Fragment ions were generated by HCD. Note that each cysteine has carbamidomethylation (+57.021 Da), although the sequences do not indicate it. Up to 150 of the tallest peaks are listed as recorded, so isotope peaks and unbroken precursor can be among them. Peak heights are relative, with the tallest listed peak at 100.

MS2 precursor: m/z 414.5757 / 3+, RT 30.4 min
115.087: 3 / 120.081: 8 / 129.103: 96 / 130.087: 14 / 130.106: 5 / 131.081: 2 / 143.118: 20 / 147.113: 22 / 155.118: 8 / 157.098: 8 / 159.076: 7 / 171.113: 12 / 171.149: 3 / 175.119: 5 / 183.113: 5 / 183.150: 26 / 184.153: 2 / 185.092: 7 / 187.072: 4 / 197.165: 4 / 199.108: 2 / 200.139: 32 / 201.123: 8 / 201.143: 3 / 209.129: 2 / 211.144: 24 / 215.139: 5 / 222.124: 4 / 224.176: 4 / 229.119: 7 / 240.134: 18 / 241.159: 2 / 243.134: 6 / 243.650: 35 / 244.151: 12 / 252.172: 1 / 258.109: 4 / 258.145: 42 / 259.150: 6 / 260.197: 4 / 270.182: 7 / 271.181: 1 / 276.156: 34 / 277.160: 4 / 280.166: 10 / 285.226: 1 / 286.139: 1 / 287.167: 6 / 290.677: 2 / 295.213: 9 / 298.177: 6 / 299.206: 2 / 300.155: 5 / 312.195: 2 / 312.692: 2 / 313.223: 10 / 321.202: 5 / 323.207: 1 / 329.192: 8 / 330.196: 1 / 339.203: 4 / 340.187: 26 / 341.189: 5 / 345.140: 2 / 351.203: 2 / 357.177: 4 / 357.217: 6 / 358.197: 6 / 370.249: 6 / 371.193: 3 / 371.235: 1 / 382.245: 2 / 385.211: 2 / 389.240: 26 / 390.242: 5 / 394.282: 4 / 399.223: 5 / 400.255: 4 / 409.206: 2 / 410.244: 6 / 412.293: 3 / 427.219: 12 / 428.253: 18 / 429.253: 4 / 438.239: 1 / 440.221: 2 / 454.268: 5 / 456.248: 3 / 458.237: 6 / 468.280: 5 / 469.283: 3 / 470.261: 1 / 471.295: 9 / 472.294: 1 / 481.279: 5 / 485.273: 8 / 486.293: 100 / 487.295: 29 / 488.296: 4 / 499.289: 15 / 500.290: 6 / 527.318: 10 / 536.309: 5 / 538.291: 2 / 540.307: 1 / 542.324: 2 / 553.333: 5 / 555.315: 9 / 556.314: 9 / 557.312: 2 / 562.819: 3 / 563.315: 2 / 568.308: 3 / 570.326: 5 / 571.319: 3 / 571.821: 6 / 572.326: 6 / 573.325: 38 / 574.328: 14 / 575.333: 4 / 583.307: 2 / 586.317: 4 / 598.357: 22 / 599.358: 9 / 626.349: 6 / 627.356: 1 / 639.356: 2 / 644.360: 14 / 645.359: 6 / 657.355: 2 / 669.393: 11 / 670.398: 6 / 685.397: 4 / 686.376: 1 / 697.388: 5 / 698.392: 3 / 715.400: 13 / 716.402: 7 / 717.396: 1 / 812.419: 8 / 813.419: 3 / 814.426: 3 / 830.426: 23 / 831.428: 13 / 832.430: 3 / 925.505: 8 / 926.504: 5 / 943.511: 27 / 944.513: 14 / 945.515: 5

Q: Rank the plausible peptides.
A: VAKIDAASPLEK
Confidence: confident, 99%

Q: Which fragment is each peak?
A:
147.113	y1
276.156	y2
389.240	y3
486.293	y4
243.650	y4^2
573.325	y5
287.167	y5^2
644.360	y6
715.400	y7
830.426	y8
943.511	y9
536.309	y10^2
571.821	y11^2
171.113	b2
299.206	b3
412.293	b4
527.318	b5
598.357	b6
669.393	b7
129.103	y1-18
130.087	y1-17
258.145	y2-18
468.280	y4-18
555.315	y5-18
626.349	y6-18
697.388	y7-18
812.419	y8-18
925.505	y9-18
562.819	y11-18^2
394.282	b4-18
290.677	b6-18^2
143.118	a2
131.081	AS-28 internal
157.098	SP-28 internal
159.076	AS internal
183.150	PL-28 internal
185.092	SP internal
187.072	DA internal
200.139	AK internal
201.123	ID-28 internal
211.144	PL internal
215.139	LE-28 internal
229.119	ID internal
243.134	LE internal
258.109	DAA internal
280.166	SPL-18 internal
298.177	SPL internal
300.155	IDA internal
313.223	AKI internal
340.187	PLE internal
345.140	DAAS internal
357.217	KID internal
371.193	IDAA internal
427.219	SPLE internal
428.253	AKID internal
130.106	y1-18 iso1
184.153	PL-28 internal iso1
201.143	AK internal iso1
244.151	y4^2 iso1
259.150	y2-18 iso1
277.160	y2 iso1
341.189	PLE internal iso1
390.242	y3 iso1
429.253	AKID internal iso1
487.295	y4 iso1
488.296	y4 iso2
563.315	y11-18^2 iso1
572.326	y11^2 iso1
574.328	y5 iso1
575.333	y5 iso2
599.358	b6 iso1
627.356	y6-18 iso1
645.359	y6 iso1
670.398	b7 iso1
698.392	y7-18 iso1
716.402	y7 iso1
813.419	y8-18 iso1
814.426	y8-18 iso2
831.428	y8 iso1
832.430	y8 iso2
926.504	y9-18 iso1
944.513	y9 iso1
945.515	y9 iso2

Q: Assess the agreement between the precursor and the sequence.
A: Since the calculated m/z is 414.5748, the error works out to +2.1 ppm.

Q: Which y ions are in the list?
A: y1, y2, y3, y4, y5, y6, y7, y8, y9, y10 and y11.

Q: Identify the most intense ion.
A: Assignment for m/z 486.293: y4, i.e. the last 4 residues (PLEK), charge 1+.

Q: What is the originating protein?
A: Alcohol dehydrogenase 1A (ADH1A, P07327), residues 158 to 169; it is shared, with other genes numbering 2.